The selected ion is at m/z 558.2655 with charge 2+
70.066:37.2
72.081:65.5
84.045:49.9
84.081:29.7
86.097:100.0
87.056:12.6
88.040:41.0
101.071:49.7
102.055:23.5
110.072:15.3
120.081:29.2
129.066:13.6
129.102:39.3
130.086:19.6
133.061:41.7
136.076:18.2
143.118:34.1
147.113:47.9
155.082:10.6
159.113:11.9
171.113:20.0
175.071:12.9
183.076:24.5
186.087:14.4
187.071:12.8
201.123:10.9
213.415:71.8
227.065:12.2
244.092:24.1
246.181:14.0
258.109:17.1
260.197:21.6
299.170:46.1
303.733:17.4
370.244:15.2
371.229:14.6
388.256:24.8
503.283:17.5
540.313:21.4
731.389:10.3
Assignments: immonium V 72.081, a1 84.045, immonium K-NH3 84.081, immonium L/I 86.097, immonium D 88.040, immonium Q 101.071, y1-H2O 129.102, y1-NH3 130.086, y1 147.113, a2 155.082, b2 183.076, y2 246.181, internal DAA 258.109, y4-H2O 370.244, y4-NH3 371.229, y4 388.256, y5 503.283, y7 731.389
Best hit: [Gln->pyro-Glu]-QADSDIDAAVK 0.99
Mods: cyclisation to pyroglutamate on the N-terminus
Elemental formula: C46H74N12O20
Calculated monoisotopic mass: 1114.5142 Da
Precursor error: +2.0 ppm
Backbone bonds with an ion: 6 of 10
Protein: Exopolysaccharide export protein/domain GumC/Wzc1 (GumC) (R53137_KAKDMLNK_00104, A0ABN9YNG7)
Species: Fructobacillus tropaeoli
Residues the ladder does not order: Q1-A2, D3-S4, D5-I6

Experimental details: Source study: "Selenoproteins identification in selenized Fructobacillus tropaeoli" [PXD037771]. The origin of the sample is Fructobacillus tropaeoli. Sample details: strain: CRL 2034; material: cell-free extract; medium: MRSf; time: 24 h growth; extract: size-exclusion chromatography selenium peak fraction, trypsin digest. Proteolysis was carried out with trypsin. Peptides were fragmented with HCD and the spectra were recorded on Q Exactive HF.